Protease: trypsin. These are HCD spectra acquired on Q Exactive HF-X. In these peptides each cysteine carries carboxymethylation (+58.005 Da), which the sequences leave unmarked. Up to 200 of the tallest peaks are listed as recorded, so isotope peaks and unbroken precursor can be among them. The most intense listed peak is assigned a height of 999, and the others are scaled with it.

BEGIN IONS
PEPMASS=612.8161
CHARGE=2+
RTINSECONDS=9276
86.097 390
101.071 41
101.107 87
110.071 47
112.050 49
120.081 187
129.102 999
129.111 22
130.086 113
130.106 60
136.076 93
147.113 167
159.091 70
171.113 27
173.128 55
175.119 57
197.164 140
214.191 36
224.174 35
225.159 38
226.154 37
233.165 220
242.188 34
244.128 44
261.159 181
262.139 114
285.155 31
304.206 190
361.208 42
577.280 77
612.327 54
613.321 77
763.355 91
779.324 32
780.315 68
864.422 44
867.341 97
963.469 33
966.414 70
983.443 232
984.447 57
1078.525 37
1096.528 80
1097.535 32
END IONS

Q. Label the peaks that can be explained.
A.
m/z 86.10: immonium L/I
m/z 101.11: a1+
m/z 129.10: y1-H2O+
m/z 130.09: y1-NH3+
m/z 130.11: y1-H2O+ isotope
m/z 136.08: immonium Y
m/z 147.11: y1+
m/z 159.09: immonium W
m/z 171.11: internal IG
m/z 214.19: a2+
m/z 224.17: b2-H2O+
m/z 225.16: b2-NH3+
m/z 242.19: b2+
m/z 244.13: y2-H2O+
m/z 262.14: y2+
m/z 361.21: y3+
m/z 577.28: y5+
m/z 763.36: y6+
m/z 864.42: b7+
m/z 966.41: y8-NH3+
m/z 983.44: y8+
m/z 984.45: y8+ isotope
m/z 1078.53: b9+
m/z 1096.53: y9+
m/z 1097.54: y9+ isotope

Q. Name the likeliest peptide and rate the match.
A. KIGYWSEVDK
Estimated confidence: confident, 99%

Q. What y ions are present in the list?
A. y1, y2, y3, y5, y6, y8 and y9.

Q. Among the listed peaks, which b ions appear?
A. b2, b7 and b9.

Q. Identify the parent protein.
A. Glutamate receptor 2 (Gria2, P23819, Mus musculus), residues 385 to 394; it is shared, with other genes numbering 1.

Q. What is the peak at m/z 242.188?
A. m/z 242.188 is labelled b2+, which refers to the first 2 residues (KI), charge 1+.